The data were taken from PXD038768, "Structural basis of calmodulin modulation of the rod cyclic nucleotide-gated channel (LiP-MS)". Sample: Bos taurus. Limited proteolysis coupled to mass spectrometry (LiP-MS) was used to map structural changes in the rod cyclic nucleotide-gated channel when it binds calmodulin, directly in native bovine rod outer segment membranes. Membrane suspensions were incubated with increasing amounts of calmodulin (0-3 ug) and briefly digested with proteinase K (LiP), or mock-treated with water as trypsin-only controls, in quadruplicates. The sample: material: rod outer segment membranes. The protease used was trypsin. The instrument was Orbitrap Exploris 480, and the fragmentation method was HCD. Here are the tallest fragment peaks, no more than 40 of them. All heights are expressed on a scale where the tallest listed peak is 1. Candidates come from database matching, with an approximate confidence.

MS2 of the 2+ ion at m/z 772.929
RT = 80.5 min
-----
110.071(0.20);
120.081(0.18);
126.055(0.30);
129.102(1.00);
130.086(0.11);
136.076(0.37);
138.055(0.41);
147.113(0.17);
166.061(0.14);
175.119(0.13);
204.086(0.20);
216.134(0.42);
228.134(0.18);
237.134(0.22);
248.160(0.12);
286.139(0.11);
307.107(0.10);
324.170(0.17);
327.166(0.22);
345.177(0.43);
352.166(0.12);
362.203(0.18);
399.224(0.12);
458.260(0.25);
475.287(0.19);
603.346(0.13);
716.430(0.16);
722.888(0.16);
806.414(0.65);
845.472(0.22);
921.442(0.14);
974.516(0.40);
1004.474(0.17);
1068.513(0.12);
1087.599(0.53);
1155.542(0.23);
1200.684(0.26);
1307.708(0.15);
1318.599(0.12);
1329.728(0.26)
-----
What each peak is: 129.102 = y1-H2O, 1087.599 = y9, 345.177 = b3, 216.134 = b2, 974.516 = y8, 1329.728 = y11, 1200.684 = y10, 458.260 = b4, 327.166 = b3-H2O, 845.472 = y7, 475.287 = y4, 228.134 = internal-LN, 362.203 = y3, 147.113 = y1, 716.430 = y6, 603.346 = y5, 248.160 = y2, 130.086 = y1-NH3
Top candidate: SKEILEELQLNTK [99%]
Elemental formula: C67H117N17O24
Calculated mass: 1543.8457 Da
Intensity explained: 54%
Source protein: Recoverin (RCVRN, P21457)
Position in protein: 10-22
Taxon: Bos taurus
Peptide ends: one end was not made by the enzyme